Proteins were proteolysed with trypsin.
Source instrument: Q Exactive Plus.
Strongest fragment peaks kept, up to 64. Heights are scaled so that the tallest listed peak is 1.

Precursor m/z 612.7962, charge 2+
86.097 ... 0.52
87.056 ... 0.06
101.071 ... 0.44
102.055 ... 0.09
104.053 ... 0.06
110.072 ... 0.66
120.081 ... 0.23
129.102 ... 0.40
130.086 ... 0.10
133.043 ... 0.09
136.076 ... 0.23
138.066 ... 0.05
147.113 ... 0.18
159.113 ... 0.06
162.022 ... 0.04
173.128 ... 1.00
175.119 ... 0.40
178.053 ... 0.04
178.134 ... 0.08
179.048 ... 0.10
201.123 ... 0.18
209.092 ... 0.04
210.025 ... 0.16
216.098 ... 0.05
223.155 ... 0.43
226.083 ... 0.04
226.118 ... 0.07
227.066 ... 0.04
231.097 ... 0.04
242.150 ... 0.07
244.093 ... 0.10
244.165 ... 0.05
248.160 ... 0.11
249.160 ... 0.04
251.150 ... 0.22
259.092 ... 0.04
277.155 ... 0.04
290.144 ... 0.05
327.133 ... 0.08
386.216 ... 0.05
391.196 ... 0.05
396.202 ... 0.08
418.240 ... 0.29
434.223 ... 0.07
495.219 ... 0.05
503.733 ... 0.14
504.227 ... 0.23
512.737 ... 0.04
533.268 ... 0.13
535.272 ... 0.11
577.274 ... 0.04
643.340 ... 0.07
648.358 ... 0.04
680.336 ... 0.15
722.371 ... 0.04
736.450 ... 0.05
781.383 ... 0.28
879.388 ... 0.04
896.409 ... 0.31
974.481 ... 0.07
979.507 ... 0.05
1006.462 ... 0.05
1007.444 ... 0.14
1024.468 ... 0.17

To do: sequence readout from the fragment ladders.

From precursor m/z 612.7962 and charge 2+, the neutral mass comes to 1223.578 Da.

We read the y series from the C-terminus, starting from water plus a proton (19.018):
y1 175.119: +156.101 = R
y2 290.144: +115.025 = D
y3 418.240: +128.096 = K
y4 533.268: +115.028 = D
y5 680.336: +147.068 = F
y6 781.383: +101.047 = T
y7 896.409: +115.026 = D
y8 1024.468: +128.059 = Q
Step from the last y ion to MH+: 200.12 = tentatively L/I + S, or T + V, order unknown

Combined: [gap 200.12]QDTFDKDR. These steps give only the mass of each gap.

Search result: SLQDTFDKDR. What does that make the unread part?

200.12 Da is SL, whose residues add up to 200.116.
Peptide mass: 1223.578 Da (calculated).

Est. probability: 99%
Fragment annotation: 175.119 [y1], 290.144 [y2], 418.240 [y3], 533.268 [y4], 680.336 [y5], 781.383 [y6], 391.196 [y6++], 896.409 [y7], 1024.468 [y8], 512.737 [y8++], 201.123 [b2], 879.388 [y7-NH3], 1006.462 [y8-H2O], 1007.444 [y8-NH3], 503.733 [y8-H2O++], 504.227 [y8-NH3++], 173.128 [a2], 216.098 [internal QD-CO], 242.150 [internal LQ], 244.093 [internal QD], 86.097 [immonium L/I], 101.071 [immonium Q], 120.081 [immonium F]